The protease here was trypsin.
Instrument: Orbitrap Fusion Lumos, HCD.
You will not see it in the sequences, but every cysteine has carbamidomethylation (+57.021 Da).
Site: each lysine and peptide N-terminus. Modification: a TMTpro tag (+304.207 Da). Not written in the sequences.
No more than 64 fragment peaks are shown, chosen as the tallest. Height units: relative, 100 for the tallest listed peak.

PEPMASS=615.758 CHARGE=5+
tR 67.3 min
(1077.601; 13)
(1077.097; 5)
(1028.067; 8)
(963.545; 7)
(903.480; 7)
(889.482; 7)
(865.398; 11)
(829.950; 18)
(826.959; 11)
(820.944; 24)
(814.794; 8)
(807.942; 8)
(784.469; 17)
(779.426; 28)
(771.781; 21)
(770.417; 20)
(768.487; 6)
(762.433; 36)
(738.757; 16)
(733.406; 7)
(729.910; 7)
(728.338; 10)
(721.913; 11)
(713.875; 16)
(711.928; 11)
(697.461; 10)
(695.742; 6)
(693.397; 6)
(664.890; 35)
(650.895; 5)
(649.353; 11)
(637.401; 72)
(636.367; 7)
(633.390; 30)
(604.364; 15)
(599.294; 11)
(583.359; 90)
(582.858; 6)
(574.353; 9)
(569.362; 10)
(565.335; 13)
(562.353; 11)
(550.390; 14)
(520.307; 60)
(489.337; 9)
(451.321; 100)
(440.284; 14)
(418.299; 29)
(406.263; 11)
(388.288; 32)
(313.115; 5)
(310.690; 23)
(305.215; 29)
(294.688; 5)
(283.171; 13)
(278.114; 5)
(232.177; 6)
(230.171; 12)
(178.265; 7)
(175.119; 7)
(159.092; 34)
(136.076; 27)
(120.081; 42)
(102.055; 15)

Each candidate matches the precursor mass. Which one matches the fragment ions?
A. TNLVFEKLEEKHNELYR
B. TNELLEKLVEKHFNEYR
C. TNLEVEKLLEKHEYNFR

Choice C (TNLEVEKLLEKHEYNFR). Matched b and y fragment ions: 5 for A, 9 for B and 17 for C.

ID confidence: 99%
Explained peaks: b2 520.307 | imm F 120.081 | b4 762.433 | b3 633.390 | whole tag 305.215 | imm Y 136.076 | y13+++ 771.781 | y9++ 770.417 | y8++ 713.875 | y12+++ 738.757 | imm E 102.055 | b7++ 711.928 | y6 865.398 | b1 406.263 | y4 599.294 | y10++ 826.959 | y7++ 649.353 | y5 728.338 | y14+++ 814.794 | y1 175.119 | y11+++ 695.742